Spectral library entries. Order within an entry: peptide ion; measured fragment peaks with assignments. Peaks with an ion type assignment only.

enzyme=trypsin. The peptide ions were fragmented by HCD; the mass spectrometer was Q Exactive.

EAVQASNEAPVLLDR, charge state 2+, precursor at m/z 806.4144
BEGIN PEAKS
101.071,35 [Imm-Q]
102.055,12 [a1]
169.097,17 [int. AP]
169.133,11 [int. PV-28]
172.107,11 [int. QA-28]
173.092,31 [a2]
175.118,81 [y1]
183.076,25 [b2-18]
197.128,14 [int. PV]
200.102,25 [int. QA]
201.086,98 [b2]
202.082,22 [int. SN]
228.134,65 [int. VQ]
282.144,31 [b3-18]
290.146,26 [y2]
299.170,29 [int. AVQ]
300.155,20 [b3]
403.228,21 [y3]
410.201,20 [b4-18]
481.244,16 [b5-18]
499.247,15 [b5]
516.311,30 [y4]
647.839,17 [y12-18^2]
648.334,27 [y12-17^2]
712.432,100 [y6]
783.472,70 [y7]
912.505,30 [y8]
1026.558,37 [y9]
1113.588,74 [y10]
1184.620,46 [y11]
END PEAKS
Match probability: 0.99

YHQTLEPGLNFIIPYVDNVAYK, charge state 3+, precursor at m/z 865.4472
BEGIN PEAKS
101.071,10 [Imm-Q]
110.071,20 [Imm-H]
120.080,100 [Imm-F]
129.102,25 [y1-18]
130.086,11 [y1-17]
136.075,46 [Imm-Y]
143.117,10 [int. GL-28]
147.112,17 [y1]
155.081,12 [int. PG]
171.112,9 [int. GL]
199.107,8 [int. EP-28]
227.102,12 [int. EP]
228.133,13 [int. LN]
233.127,36 [int. PY-28]
261.122,35 [int. PY]
268.164,12 [int. PGL]
301.128,41 [b2]
310.172,8 [y2]
329.145,9 [int. VDN]
360.190,14 [int. PYV]
381.211,13 [y3]
382.207,37 [int. PGLN]
429.186,12 [b3]
475.218,14 [int. PYVD]
520.264,9 [b9^2]
529.276,25 [int. PGLNF]
534.768,39 [y9^2]
577.286,21 [b10^2]
594.320,10 [y5]
625.312,11 [b5-18]
642.302,10 [b11-17^2]
643.312,13 [b5]
650.815,38 [b11^2]
688.322,10 [int. PYVDNV]
709.354,12 [y6]
754.342,8 [b6-18]
772.357,51 [b6]
808.418,20 [y7]
971.467,15 [y8]
1068.527,71 [y9]
END PEAKS
Match probability: 0.99

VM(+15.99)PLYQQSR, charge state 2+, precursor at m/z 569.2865
BEGIN PEAKS
101.071,4 [Imm-Q]
112.087,2 [Imm-R-17]
136.075,11 [Imm-Y]
158.092,3 [y1-17]
175.118,12 [y1]
183.112,8 [b2-64]
183.148,26 [int. PL-28]
211.143,12 [int. PL]
247.110,29 [b2]
262.152,2 [y2]
292.128,2 [int. YQ]
390.208,3 [y3]
446.236,13 [y7^2]
501.243,2 [y4-17]
502.261,2 [int. PLYQ]
518.263,6 [y4]
537.287,3 [p-64^2]
681.329,32 [y5]
794.413,12 [y6]
873.455,3 [y7-18]
891.464,100 [y7]
END PEAKS
Match probability: 0.99

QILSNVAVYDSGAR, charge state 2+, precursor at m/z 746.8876
BEGIN PEAKS
101.071,7 [a1]
129.065,21 [int. GA]
136.075,11 [Imm-Y]
158.092,7 [y1-17]
175.118,16 [y1]
183.113,5 [int. LS-18]
184.071,5 [int. SN-18]
186.123,5 [int. NV-28]
201.123,9 [int. LS]
202.081,12 [int. SN]
214.120,5 [int. NV]
214.154,100 [a2]
224.138,28 [b2-18]
225.123,6 [b2-17]
242.149,38 [b2]
297.156,5 [int. LSN-18]
301.150,6 [int. SNV]
303.177,5 [y3]
315.166,9 [int. LSN]
337.222,15 [b3-18]
338.206,23 [b3-17]
355.233,9 [b3]
372.189,5 [int. SNVA]
373.180,5 [y4-17]
390.208,61 [y4]
425.239,5 [b4-17]
505.234,12 [y5]
538.293,8 [b5-18]
637.359,7 [b6-18]
638.349,19 [b6-17]
668.299,33 [y6]
737.884,19 [p-18^2]
767.366,31 [y7]
838.402,78 [y8]
937.469,20 [y9]
1051.510,16 [y10]
1138.543,27 [y11]
1251.624,29 [y12]
END PEAKS
Match probability: 0.99